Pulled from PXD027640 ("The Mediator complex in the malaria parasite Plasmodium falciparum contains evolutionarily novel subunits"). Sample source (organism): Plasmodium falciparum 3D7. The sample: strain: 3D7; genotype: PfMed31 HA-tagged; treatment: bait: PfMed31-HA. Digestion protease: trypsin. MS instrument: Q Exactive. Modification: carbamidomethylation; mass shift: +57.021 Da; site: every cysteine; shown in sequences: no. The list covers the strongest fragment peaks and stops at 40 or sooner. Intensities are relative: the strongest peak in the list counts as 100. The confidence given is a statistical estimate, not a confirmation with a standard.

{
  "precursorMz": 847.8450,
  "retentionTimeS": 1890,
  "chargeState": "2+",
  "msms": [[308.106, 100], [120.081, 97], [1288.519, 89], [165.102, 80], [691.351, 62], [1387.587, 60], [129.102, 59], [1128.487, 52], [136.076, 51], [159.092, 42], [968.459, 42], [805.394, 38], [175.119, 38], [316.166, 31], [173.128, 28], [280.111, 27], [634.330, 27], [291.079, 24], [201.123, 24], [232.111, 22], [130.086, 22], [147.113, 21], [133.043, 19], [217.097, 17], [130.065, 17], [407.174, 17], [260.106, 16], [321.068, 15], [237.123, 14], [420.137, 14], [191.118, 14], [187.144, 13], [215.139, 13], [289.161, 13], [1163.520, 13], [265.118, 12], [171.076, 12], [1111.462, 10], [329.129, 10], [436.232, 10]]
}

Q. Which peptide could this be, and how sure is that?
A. {"FCVCCYNGPTFNR": "very strong"}

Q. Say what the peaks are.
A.
120.08  F immonium
133.04  C(cam) immonium
136.08  Y immonium
175.12  y1
232.11  internal CV-28
260.11  internal CV
280.11  a2
289.16  y2
308.11  b2
321.07  internal CC
407.17  b3
420.14  internal CVC
436.23  y3
634.33  y5
691.35  y6
805.39  y7
968.46  y8
1111.46  y9-17
1128.49  y9
1288.52  y10
1387.59  y11

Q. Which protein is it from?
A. Shewanella-like protein phosphatase 2 (PF3D7_1206000, Q8I5Y5), residues 207 to 219.

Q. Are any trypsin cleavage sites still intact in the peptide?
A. None were missed.

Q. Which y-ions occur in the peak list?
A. y1, y2, y3, y5, y6, y7, y8, y9, y10 and y11.

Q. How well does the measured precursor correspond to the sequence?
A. The mass error is -2.7 ppm, as the calculated m/z is 847.8473.